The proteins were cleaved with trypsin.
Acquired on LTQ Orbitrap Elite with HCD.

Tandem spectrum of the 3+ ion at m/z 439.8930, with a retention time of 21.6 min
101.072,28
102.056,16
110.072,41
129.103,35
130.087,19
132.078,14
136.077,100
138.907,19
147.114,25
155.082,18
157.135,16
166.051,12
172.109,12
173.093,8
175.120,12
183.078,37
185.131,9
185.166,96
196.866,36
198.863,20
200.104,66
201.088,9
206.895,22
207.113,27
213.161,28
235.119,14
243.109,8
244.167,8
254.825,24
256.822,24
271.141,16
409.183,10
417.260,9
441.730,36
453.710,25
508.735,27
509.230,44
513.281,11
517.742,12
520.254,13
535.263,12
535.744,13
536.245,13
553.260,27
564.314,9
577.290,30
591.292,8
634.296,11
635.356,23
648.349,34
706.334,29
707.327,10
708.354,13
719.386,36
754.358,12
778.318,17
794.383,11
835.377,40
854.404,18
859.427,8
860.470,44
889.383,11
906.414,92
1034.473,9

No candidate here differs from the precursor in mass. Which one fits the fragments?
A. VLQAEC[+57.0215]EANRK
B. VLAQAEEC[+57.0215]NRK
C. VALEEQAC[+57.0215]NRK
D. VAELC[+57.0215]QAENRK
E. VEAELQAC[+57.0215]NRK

Answer: B
Matched b and y ions stand at 6 for A, 11 for B, 5 for C, 2 for D and 3 for E.

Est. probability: 99%
Annotated peaks: 147.114 -> y1, 417.260 -> y3, 577.290 -> y4, 706.334 -> y5, 835.377 -> y6, 906.414 -> y7, 453.710 -> y7²⁺, 1034.473 -> y8, 517.742 -> y8²⁺, 553.260 -> y9²⁺, 213.161 -> b2, 129.103 -> y1-H2O, 130.087 -> y1-NH3, 409.183 -> y6-H2O²⁺, 889.383 -> y7-NH3, 508.735 -> y8-H2O²⁺, 509.230 -> y8-NH3²⁺, 185.166 -> a2, 271.141 -> internal AQA, 101.072 -> imm Q, 102.056 -> imm E